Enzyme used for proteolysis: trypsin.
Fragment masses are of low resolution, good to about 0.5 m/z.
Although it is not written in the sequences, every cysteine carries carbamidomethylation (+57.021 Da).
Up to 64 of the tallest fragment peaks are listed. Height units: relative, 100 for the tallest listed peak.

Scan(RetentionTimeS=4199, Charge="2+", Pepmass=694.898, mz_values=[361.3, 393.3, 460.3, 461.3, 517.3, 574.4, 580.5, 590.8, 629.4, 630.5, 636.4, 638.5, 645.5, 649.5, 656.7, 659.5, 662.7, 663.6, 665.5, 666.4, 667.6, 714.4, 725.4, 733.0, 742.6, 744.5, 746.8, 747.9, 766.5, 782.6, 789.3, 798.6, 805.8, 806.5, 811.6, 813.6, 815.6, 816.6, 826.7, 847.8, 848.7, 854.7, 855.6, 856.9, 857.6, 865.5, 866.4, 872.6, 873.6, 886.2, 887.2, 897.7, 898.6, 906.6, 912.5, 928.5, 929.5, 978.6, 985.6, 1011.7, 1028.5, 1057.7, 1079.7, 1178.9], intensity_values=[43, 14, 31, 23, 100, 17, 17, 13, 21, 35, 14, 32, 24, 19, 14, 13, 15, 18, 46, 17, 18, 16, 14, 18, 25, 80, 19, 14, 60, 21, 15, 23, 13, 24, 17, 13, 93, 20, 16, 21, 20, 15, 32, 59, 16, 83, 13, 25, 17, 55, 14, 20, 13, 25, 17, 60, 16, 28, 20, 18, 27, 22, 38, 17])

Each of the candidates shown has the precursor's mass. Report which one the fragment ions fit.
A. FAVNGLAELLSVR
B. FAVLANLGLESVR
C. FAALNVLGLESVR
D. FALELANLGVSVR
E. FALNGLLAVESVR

Answer: D

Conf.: confident
Peaks accounted for:
517.3  y5
815.6  y8
744.5  y7
928.5  y9
361.3  y3
630.5  y6
460.3  y4
872.6  b8
645.5  b6
461.3  b4
1057.7  y10
816.6  y8 isotope
1011.7  b10-NH3
912.5  b9-NH3
574.4  b5
873.6  b8 isotope